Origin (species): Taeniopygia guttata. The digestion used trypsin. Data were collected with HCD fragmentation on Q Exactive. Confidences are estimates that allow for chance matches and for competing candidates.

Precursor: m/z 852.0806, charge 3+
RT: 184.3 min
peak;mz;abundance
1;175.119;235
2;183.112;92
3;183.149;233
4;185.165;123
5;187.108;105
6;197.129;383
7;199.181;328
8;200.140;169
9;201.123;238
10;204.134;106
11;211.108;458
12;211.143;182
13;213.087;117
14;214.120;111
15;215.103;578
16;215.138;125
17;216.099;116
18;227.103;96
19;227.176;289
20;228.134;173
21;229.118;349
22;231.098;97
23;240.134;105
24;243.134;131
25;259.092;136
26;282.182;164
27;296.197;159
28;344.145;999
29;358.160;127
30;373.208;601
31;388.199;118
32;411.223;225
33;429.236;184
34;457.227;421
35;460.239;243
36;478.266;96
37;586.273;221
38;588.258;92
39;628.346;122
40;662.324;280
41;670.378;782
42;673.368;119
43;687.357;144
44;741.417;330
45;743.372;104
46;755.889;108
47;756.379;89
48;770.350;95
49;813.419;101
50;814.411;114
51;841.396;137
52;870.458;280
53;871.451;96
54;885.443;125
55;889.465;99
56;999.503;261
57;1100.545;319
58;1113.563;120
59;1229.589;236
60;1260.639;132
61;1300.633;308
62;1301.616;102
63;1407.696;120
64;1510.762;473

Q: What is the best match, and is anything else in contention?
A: [Acetyl]-SVDLEETDLPLAETEEAPLSPEK (prob. 0.99)

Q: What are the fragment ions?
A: y_3 at 373.208; y_3²⁺ at 187.108; y_4 at 460.239; y_6 at 670.378; y_7 at 741.417; y_8 at 870.458; y_9 at 999.503; y_10 at 1100.545; y_11 at 1229.589; y_12 at 1300.633; y_14 at 1510.762; y_14²⁺ at 755.889; b_2 at 229.118; b_3 at 344.145; b_4 at 457.227; b_5 at 586.273; b_2-H2O at 211.108; a_2 at 201.123; a_4 at 429.236; internal LP-CO at 183.149; internal LP at 211.143; internal ET-H2O at 213.087; internal VD at 215.103; internal LE-CO at 215.138; internal PE at 227.103; internal ET at 231.098; internal LE at 243.134; internal EE at 259.092; internal PLA at 282.182; internal DLE at 358.160; internal PLAE at 411.223

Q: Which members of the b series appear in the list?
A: b2, b3, b4 and b5.